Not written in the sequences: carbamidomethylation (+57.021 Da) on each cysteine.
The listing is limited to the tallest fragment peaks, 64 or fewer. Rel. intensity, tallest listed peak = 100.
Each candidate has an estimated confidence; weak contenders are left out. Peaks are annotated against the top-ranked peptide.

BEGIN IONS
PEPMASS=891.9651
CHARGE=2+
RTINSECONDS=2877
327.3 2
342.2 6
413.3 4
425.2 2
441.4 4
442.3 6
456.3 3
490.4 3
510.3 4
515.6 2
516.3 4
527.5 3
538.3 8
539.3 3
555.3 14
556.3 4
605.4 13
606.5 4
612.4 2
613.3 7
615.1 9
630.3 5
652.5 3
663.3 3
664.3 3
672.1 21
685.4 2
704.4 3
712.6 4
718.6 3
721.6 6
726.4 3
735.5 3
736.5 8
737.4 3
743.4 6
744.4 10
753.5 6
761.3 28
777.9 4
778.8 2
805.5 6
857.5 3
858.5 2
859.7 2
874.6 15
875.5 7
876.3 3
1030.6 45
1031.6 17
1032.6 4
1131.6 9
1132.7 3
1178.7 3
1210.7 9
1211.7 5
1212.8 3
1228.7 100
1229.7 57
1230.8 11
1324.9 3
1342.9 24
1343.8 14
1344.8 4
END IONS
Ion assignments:
mz,ion
490.4,y4
605.4,y5
704.4,y6
805.5,y7
1030.6,y9
1131.6,y10
1228.7,y11
615.1,y11²⁺
1342.9,y12
672.1,y12²⁺
721.6,y13²⁺
777.9,y14²⁺
342.2,b3
441.4,b4
555.3,b5
652.5,b6
753.5,b7
1178.7,b11
1210.7,y11-H2O
538.3,b5-NH3
735.5,b7-H2O
736.5,b7-NH3
413.3,a4
527.5,a5
539.3,b5-NH3 13C
556.3,b5 13C
606.5,y5 13C
737.4,b7-NH3 13C
1031.6,y9 13C
1132.7,y10 13C
1229.7,y11 13C
1343.8,y12 13C
Proposed peptide: IDIVNPTPQTVDALMR (confidence 0.99)
Formula: C77H131N21O25S; Monoisotopic mass: 1781.9346 Da; Mass error: -10.6 ppm; Matched intensity: 72%; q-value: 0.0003; Source protein: Small ribosomal subunit protein uS10 (rpsJ, P21471); Residues: 74-89

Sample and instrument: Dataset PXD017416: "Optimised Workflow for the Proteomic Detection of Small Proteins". Sample species: Bacillus subtilis subsp. subtilis str. 168. Sample conditions: strain: 168 trp+; material: cells (intracellular proteins); extract: Arg-C digest; method: LTQ Orbitrap Elite, CID. Fragmentation mode: CID. MS2 resolution: low (0.5 m/z tolerance).